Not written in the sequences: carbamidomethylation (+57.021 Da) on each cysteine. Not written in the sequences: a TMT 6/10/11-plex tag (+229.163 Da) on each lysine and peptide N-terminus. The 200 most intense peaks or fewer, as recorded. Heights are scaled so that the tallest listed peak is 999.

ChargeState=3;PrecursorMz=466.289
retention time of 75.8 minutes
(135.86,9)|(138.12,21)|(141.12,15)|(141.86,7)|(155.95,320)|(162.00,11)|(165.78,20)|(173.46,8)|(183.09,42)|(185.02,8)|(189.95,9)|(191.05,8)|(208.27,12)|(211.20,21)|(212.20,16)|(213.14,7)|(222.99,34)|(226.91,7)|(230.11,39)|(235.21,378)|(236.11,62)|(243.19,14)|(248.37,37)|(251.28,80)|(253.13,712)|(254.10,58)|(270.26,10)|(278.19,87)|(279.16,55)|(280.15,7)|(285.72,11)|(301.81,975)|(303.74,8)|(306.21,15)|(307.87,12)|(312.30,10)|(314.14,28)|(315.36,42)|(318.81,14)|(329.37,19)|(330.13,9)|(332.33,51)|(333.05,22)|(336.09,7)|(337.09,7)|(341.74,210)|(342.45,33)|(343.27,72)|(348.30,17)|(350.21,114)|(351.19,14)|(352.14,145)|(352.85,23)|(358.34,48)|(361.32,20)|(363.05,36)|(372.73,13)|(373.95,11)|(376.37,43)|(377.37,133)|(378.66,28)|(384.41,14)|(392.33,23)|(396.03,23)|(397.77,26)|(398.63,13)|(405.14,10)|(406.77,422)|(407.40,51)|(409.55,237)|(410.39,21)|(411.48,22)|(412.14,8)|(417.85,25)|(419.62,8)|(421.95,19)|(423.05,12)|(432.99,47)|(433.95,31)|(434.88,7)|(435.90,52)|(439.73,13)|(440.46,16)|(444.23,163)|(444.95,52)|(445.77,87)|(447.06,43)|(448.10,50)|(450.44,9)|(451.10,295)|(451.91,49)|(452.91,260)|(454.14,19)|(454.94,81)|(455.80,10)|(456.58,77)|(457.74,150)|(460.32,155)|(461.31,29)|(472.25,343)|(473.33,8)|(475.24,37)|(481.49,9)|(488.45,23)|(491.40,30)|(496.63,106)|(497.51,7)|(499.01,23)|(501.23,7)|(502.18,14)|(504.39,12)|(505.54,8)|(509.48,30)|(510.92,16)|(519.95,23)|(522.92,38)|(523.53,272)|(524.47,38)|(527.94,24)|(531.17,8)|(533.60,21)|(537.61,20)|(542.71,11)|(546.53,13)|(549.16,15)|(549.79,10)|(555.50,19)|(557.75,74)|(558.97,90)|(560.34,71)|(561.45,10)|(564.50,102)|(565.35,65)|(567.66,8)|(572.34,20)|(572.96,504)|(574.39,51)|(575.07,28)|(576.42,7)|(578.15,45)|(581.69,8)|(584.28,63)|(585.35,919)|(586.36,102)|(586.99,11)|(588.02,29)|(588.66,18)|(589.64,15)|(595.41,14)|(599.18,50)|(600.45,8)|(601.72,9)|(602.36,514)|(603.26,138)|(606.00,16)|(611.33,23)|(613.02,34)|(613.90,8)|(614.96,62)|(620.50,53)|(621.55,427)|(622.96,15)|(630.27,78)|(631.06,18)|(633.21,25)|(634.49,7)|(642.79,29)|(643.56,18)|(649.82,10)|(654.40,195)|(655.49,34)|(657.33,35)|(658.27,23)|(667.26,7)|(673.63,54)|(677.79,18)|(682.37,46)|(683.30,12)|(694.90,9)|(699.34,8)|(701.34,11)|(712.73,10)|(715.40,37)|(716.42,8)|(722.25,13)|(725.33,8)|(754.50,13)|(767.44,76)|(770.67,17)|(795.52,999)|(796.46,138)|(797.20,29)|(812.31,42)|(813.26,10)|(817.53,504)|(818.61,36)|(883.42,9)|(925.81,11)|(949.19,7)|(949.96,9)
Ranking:
- IEIPIHIVPH: almost certain, 99%
Modified residues: only the fixed ones
Molecular formula: C64[13C]4H110N15[15N]O15
Explained intensity: 56%
Backbone bonds with an ion: 8 of 9
Peptide ends: one end was not made by the enzyme
Interpreted peaks: 155.95 -> y1, 253.13 -> y2, 301.81 -> y5++, 341.74 -> b4++, 343.27 -> b1, 352.14 -> y3, 406.77 -> y7++, 444.23 -> a2, 457.74 -> b6-H2O++, 460.32 -> p-H2O+++, 472.25 -> b2, 473.33 -> b2 isotope, 523.53 -> b7++, 572.96 -> b8++, 585.35 -> b3, 586.36 -> b3 isotope, 602.36 -> y5, 603.26 -> y5 isotope, 621.55 -> b9++, 654.40 -> a4, 682.37 -> b4, 683.30 -> b4 isotope, 715.40 -> y6, 716.42 -> y6 isotope, 795.52 -> b5, 796.46 -> b5 isotope

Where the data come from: Organisms in this study: Homo sapiens and Mus musculus. Sample conditions: material: sorted blood reticulocytes; method: TMT multiplexed, SPS-MS3 with FAIMS; fraction: BPRP fraction 11. Protease for the digest: trypsin. Fragment ions were generated by CID. Fragment masses are of low resolution, good to about 0.5 m/z.